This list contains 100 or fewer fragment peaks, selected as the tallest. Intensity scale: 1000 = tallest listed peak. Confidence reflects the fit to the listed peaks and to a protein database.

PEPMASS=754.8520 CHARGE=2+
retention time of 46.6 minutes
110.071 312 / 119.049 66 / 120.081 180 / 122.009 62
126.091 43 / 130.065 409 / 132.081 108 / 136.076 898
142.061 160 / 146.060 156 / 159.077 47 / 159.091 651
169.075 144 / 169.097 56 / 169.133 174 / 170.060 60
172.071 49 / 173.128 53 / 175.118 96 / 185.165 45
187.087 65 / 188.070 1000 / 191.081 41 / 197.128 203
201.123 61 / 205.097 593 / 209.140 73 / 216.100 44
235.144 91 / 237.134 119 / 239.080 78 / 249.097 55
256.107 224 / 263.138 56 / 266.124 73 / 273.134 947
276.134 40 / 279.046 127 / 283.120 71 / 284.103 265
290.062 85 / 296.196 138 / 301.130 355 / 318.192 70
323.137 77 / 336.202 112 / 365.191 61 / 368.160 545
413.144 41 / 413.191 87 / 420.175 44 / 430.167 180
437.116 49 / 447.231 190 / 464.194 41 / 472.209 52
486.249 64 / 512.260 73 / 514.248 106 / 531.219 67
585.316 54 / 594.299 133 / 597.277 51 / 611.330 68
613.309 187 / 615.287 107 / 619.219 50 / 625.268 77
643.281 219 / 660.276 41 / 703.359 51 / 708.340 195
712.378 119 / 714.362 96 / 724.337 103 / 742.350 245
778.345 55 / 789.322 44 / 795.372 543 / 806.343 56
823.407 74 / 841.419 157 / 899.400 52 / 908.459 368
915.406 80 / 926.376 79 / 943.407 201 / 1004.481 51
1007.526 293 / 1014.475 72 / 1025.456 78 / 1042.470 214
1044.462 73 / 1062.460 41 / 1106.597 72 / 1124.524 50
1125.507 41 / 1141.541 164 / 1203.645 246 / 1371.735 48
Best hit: NWETFQHVVYW
Assignment confidence: 0.98
Modified residues: none
Matched intensity: 43%
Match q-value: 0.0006
Protein: Larval serum protein 2 (Lsp2, Q24388)
Protein positions: 120-130
Protein's organism: Drosophila melanogaster
Peptide ends: one end was not made by the enzyme
Annotation:
110.071,imm(H)
120.081,imm(F)
136.076,imm(Y)
159.091,imm(W)
187.087,y1-H2O
205.097,y1
273.134,a2
283.120,b2-H2O
284.103,b2-NH3
301.130,b2
336.202,internal HVV
365.191,internal QHV
368.160,y2
413.144,b3-NH3
413.191,internal FQH
430.167,b3
472.209,b7++
512.260,internal FQHV
531.219,b4
660.276,b5-H2O
703.359,y5
789.322,b6-NH3
806.343,b6
915.406,a7
926.376,b7-NH3
943.407,b7
1014.475,a8
1025.456,b8-NH3
1042.470,b8
1124.524,b9-NH3
1141.541,b9

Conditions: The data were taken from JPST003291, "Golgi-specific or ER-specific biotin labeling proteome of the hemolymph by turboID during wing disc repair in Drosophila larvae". The sample derives from Drosophila melanogaster. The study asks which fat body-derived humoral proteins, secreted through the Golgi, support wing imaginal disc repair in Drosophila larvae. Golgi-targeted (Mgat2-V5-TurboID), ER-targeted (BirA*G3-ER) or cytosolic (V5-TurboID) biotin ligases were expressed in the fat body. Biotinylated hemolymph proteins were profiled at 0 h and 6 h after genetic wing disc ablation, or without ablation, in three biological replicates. Recorded for this sample: material: larval hemolymph; genotype: fat body Mgat2-V5-TurboID (Golgi-targeted); treatment: wing disc ablation. Cleavage enzyme: trypsin. Acquisition details: instrument Q Exactive, fragmentation HCD.